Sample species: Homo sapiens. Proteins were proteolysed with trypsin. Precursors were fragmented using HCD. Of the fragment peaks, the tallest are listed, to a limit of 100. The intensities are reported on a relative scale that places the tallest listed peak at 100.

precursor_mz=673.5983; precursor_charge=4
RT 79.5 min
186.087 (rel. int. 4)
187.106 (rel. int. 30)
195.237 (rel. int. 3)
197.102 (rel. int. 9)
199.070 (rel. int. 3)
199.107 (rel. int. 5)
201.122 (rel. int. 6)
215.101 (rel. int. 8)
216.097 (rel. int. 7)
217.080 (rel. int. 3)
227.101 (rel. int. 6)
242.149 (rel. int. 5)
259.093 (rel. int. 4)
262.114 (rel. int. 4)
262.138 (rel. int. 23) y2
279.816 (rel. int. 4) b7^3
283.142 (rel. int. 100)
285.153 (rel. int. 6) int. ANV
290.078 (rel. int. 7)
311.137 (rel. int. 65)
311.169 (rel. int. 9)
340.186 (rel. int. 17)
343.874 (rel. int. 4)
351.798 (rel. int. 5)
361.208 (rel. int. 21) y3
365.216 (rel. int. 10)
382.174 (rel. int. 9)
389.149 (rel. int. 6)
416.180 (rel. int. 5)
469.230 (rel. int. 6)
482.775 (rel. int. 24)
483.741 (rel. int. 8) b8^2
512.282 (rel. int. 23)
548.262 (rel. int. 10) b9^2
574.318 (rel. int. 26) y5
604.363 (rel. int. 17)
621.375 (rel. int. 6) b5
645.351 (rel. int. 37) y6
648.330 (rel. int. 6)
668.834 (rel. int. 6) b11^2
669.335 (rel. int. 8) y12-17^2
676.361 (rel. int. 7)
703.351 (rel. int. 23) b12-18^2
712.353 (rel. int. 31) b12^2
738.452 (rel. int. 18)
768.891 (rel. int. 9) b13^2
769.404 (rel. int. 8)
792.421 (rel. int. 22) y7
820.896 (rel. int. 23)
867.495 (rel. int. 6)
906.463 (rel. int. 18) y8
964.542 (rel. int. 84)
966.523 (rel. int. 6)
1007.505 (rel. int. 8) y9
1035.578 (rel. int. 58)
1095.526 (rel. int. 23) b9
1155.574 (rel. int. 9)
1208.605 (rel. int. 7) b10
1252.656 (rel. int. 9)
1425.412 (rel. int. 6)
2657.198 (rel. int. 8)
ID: LKHELTDEELQSLFTNFANVVDK selected as M+1
Match probability: 90%
Lower-ranked matches: -
Chemical formula: C120H188N30O40 | Calculated mass: 2689.3599 Da | Matched intensity: 31% | Backbone bonds with an ion: 15 of 22 | Protein match: Afamin (AFM, P43652) | Taxon: Homo sapiens | Order not fixed by the main ion series: L1-L5, T6-D7, N19-V20, D22-K23